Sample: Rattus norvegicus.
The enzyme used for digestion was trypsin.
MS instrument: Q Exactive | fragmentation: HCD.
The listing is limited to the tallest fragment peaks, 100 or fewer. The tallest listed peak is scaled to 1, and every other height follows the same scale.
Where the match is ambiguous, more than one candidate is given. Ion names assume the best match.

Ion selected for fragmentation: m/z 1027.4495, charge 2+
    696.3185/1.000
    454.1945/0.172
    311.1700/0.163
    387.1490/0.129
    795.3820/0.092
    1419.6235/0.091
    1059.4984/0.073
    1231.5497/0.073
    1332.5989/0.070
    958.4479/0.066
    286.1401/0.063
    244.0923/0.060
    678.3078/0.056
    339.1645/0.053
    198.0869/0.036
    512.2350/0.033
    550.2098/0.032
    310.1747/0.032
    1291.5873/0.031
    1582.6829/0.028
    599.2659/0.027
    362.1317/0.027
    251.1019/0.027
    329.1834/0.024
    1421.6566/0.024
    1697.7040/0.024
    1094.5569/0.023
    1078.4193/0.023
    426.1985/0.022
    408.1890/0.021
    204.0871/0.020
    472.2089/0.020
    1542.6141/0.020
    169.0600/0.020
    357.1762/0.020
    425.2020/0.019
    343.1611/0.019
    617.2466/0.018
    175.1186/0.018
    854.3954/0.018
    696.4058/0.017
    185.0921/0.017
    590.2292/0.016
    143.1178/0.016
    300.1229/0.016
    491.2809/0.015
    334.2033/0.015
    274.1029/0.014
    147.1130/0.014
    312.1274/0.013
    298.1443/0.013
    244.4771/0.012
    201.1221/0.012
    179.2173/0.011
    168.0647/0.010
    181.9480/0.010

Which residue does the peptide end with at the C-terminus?
It is lysine (K).

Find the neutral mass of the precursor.
Using (m/z − 1.00728) × 2, the mass is 2052.884 Da.

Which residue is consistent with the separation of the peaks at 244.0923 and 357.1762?
Measured gap 113.0839 versus residue mass 113.0841: a match to leucine or isoleucine (L/I).

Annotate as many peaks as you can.
147.1130 y1 | 169.0600 b2-H2O | 185.0921 internal PS | 244.0923 b3 | 251.1019 internal YS | 274.1029 internal TGD | 286.1401 internal GID | 310.1747 y2 | 329.1834 a4 | 339.1645 b4-H2O | 343.1611 internal GGID | 357.1762 b4 | 387.1490 internal PSSD | 425.2020 y3 | 454.1945 b5-H2O | 472.2089 b5 | 512.2350 y4 | 550.2098 internal PSSDY | 599.2659 y5 | 678.3078 y6-H2O | 696.3185 y6 | 795.3820 y7 | 958.4479 y8 | 1059.4984 y9 | 1078.4193 b11-H2O | 1231.5497 y11 | 1332.5989 y12 | 1419.6235 y13 | 1582.6829 y14 | 1697.7040 y15

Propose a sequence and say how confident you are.
EGGIDYSTGDTYVPSSDYK
Match confidence: 0.99
Runners-up: none found

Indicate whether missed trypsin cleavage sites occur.
None present.

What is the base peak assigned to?
Assignment for m/z 696.3185: y6, i.e. the last 6 residues (PSSDYK), charge 1+.

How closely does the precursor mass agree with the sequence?
The theoretical value, m/z 1027.4473, yields a relative error of +2.2 ppm.

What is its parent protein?
Cyclin-dependent kinase 13 (Cdk13, A0A8I6AEX0), residues 1333 to 1351; number of other genes with the same peptide: 1.